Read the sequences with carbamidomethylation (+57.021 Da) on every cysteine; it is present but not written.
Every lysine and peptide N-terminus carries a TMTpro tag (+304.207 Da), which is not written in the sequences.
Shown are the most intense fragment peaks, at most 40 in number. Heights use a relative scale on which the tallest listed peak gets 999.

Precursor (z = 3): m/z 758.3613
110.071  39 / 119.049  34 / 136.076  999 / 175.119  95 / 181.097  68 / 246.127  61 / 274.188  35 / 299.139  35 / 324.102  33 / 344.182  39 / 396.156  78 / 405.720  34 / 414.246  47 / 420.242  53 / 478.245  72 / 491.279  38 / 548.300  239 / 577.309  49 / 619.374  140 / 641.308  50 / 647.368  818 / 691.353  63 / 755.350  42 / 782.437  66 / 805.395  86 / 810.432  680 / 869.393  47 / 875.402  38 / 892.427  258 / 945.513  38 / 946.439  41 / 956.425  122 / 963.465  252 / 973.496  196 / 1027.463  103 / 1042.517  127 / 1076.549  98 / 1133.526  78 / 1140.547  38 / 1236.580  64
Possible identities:
1. DAGVYYCLASNNYGM[+15.9949]VR (99%)
Formula: C92[13C]7H150N24[15N]2O31S2
Calculated mass: 2272.0577 Da
Explained intensity: 89%
Bonds covered: 15 of 16
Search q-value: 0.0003
Protein: Contactin-1 (Cntn1, P12960)
Protein positions: 108-124
Species: Mus musculus
Precursor neutral mass: 2272.062 Da
What each peak is: 175.119 = y1; 274.188 = y2; 478.245 = y4; 641.308 = y5; 755.350 = y6; 869.393 = y7; 956.425 = y8; 1027.463 = y9; 1140.547 = y10; 420.242 = b1; 491.279 = b2; 548.300 = b3; 647.368 = b4; 810.432 = b5; 973.496 = b6; 1133.526 = b7; 414.246 = y4-CH4SO; 577.309 = y5-CH4SO; 691.353 = y6-CH4SO; 805.395 = y7-CH4SO; 892.427 = y8-CH4SO; 963.465 = y9-CH4SO; 1076.549 = y10-CH4SO; 1236.580 = y11-CH4SO; 619.374 = a4; 782.437 = a5; 324.102 = int YC; 136.076 = Y immonium

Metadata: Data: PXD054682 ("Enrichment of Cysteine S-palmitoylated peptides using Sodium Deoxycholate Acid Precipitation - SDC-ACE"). Species in the dataset: Acyrthosiphon pisum and Mus musculus. Sample conditions: material: tissue membrane protein fraction (pooled TMT mix of six tissues); tmt channels: kidney, heart, brain, liver, brown adipose tissue, white adipose tissue (2 replicates each), tissue mixture; extract: SDC-ACE enriched de-palmitoylated peptides; method: TMTpro labelling, high pH RP fractionation, Orbitrap Exploris 480, HCD; fraction: high pH fraction 05. Digest: trypsin. Fragmentation by HCD.